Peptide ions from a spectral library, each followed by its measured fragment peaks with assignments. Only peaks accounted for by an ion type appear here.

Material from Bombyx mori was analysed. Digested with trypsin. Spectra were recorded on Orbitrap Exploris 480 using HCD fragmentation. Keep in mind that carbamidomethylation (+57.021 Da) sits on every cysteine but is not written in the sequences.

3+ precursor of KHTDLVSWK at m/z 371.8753
129.103; 64 [y1-H2O+] / 130.087; 62 [y1-NH3+] / 147.114; 89 [y1+] / 159.093; 45 [imm(W)] / 233.108; 11 [b4-NH3++] /
241.623; 23 [b4++] / 249.136; 29 [b2-NH3+] / 266.163; 21 [b2+] / 316.167; 9 [y2-NH3+] / 333.195; 36 [y2+] /
354.145; 21 [HTD internal] / 420.227; 100 [y3+] / 465.212; 35 [b4-NH3+] / 482.238; 25 [b4+] / 519.298; 28 [y4+] /
577.314; 13 [b5-H2O+] / 578.301; 17 [b5-NH3+] / 595.325; 21 [b5+]
Certainty: 0.99